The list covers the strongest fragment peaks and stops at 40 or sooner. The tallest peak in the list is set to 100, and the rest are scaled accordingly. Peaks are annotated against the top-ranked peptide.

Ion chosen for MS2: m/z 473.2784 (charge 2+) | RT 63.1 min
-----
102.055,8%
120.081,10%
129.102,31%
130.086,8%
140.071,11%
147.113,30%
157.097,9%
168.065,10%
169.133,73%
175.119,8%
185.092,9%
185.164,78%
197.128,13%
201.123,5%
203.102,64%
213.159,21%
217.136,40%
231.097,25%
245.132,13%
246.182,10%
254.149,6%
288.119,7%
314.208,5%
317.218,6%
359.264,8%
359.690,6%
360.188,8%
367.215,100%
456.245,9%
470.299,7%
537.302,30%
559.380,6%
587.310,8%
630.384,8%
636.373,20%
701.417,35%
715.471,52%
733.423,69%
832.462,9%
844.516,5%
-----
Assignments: {"imm(E)": 102.055, "y1-18": 129.102, "y1-17": 130.086, "y1": 147.113, "a2": 203.102, "b2": 231.097, "y2": 246.182, "b3": 288.119, "int. SLL": 314.208, "y3": 359.264, "y5": 559.380, "b6": 587.310, "y7": 715.471, "y8": 844.516}
Candidate: TEGVSLLVK
Confidence: 55%
Next best: LMAAAELVK (prob. 35%)
More than one peptide fits the precursor and some of the fragments.
Measured neutral mass: 944.542 Da
Likely co-fragmented peptide: LVPVGYGIK/2 at m/z 473.29, with b2 213.159, y3 317.218, y5 537.302, y6 636.373, y7 733.423

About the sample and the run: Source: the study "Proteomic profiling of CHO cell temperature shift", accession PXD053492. Sample from Cricetulus griseus. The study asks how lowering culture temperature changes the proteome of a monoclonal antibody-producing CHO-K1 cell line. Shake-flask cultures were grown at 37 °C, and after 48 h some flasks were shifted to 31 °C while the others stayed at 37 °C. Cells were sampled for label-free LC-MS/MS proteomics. Experimental condition: strain: CHO-K1 (monoclonal antibody producing); material: cells; medium: SFM-II; treatment: temperature shift to 31 °C. The proteins underwent trypsin digestion. MS2 spectra: HCD, acquired on Orbitrap Eclipse.